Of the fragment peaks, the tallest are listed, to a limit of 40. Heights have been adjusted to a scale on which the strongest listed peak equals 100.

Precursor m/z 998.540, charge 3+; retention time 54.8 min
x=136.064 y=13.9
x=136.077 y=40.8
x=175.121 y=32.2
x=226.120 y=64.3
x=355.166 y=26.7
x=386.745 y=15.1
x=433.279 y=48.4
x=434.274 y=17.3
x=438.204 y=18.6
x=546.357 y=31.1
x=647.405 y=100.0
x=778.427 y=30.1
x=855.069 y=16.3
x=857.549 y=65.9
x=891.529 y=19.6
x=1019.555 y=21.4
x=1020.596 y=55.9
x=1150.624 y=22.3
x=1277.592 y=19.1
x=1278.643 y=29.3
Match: (tmtpro)-QLTPLYPQETQLEEQLYQQALR
Certainty: 0.90
Close rivals: nothing close
PTMs: a TMTpro tag on the N-terminus | Source protein: Serine--tRNA ligase, mitochondrial (Sars2, Q9JJL8) | Location: 148-169 | Organism: Mus musculus
Peak annotations: 136.077 imm. Y, 175.121 y1, 226.120 int PQ, 355.166 int PQE, 433.279 b1, 546.357 b2, 647.405 b3, 778.427 y6, 857.549 b5, 1019.555 y8, 1020.596 b6

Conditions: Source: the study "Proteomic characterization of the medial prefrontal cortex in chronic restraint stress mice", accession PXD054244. The sample analysed here came from Mus musculus. Sample conditions: material: medial prefrontal cortex. The peptides result from digestion with trypsin. The mass spectrometer was Orbitrap Fusion Lumos.